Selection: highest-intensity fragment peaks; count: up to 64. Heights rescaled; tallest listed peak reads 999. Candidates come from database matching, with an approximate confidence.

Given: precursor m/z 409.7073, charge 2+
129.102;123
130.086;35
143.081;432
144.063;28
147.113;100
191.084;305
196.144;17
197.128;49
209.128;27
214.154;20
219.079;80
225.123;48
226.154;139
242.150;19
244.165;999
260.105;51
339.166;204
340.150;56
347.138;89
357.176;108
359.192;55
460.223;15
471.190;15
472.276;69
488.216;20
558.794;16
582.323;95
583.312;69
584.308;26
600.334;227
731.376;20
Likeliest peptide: SMQIDPK, probability 0.99
Chemical formula: C34H59N9O12S | Theoretical neutral mass: 817.4004 Da | Error: -0.4 ppm | Share of listed intensity explained: 74% | Backbone bonds with an ion: 6 of 6 | Protein match: Chaperone protein DnaJ (SS50377_16409, V6LGZ6) | Location: 63-69 | Observed mass: 817.400 Da | Residues whose order the peaks leave open: none
Peak identities:
- 147.113: y1
- 244.165: y2
- 359.192: y3
- 472.276: y4
- 600.334: y5
- 731.376: y6
- 219.079: b2
- 347.138: b3
- 460.223: b4
- 129.102: y1-H2O
- 130.086: y1-NH3
- 226.154: y2-H2O
- 582.323: y5-H2O
- 583.312: y5-NH3
- 191.084: a2
- 214.154: int(QI-CO)
- 242.150: int(QI)
- 260.105: int(MQ)
- 357.176: int(QID)
- 488.216: int(MQID)

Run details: Organism(s): Spironucleus salmonicida. Sample conditions: extract: native anti-HA co-immunoprecipitation eluate. The protein sample was treated with trypsin for digestion. Acquisition was done on Orbitrap Fusion Lumos.